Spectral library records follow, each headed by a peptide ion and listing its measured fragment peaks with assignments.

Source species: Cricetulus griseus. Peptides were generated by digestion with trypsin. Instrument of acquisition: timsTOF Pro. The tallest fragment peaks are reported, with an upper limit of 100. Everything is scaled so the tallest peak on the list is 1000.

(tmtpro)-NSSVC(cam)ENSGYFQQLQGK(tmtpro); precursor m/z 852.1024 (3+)
(265.284 : 1000);(259.264 : 893);(255.250 : 876);(261.270 : 858);(136.077 : 756) (immonium Y);(253.244 : 679);(120.082 : 634) (immonium F);(508.340 : 501) (y2);(636.398 : 499) (y3);(692.386 : 491) (b4)
(749.481 : 429) (y4);(981.464 : 198) (b6);(1221.524 : 189);(877.539 : 168) (y5);(593.315 : 138) (b3);(1701.347 : 135);(1182.525 : 135) (b8);(1095.514 : 134) (b7);(1239.550 : 127) (b9);(619.373 : 113) (y3-17)
(257.137 : 101);(620.297 : 100);(1081.572 : 90);(1402.624 : 90) (b10);(1701.906 : 89);(329.171 : 89);(451.320 : 86) (y1);(1005.599 : 74) (y6);(903.411 : 73);(1204.514 : 69)
(618.385 : 60) (y3-18);(583.255 : 57);(1703.472 : 56);(404.184 : 56);(237.103 : 54);(679.298 : 52);(387.156 : 51);(1083.244 : 44);(664.393 : 42) (a4);(419.255 : 42) (b1)
(197.129 : 41);(261.117 : 40);(1346.744 : 40);(291.083 : 38);(277.131 : 37);(1152.667 : 37) (y7);(860.514 : 33) (y5-17);(588.276 : 32);(766.837 : 32);(289.102 : 32)
(173.151 : 31);(960.443 : 31);(1194.533 : 31);(988.575 : 31) (y6-17);(530.168 : 30);(574.264 : 30);(687.806 : 30);(776.349 : 29);(987.592 : 29);(385.186 : 29)
(1677.760 : 28) (b12);(199.071 : 28);(355.326 : 28);(602.263 : 28);(206.053 : 28);(230.172 : 27);(1788.798 : 27) (b13-17);(423.215 : 26);(830.348 : 25);(692.808 : 25)
(714.442 : 25);(951.440 : 25);(824.400 : 24);(506.317 : 24);(3227.649 : 24);(361.148 : 23);(670.307 : 23);(891.447 : 23);(1135.671 : 23);(853.939 : 23)
(445.727 : 23);(1548.695 : 23);(635.392 : 22);(678.813 : 22);(214.089 : 21);(739.411 : 21);(1137.537 : 20);(683.237 : 20);(517.274 : 20) (int(FQQL));(276.132 : 20) (int(FQ))
(847.208 : 20);(629.320 : 19);(430.769 : 18) (y5-17^2);(732.455 : 18) (y4-17);(405.127 : 18);(1845.904 : 17);(999.484 : 17);(473.140 : 17);(834.782 : 16);(1374.621 : 16) (a10)
Estimated probability: 99%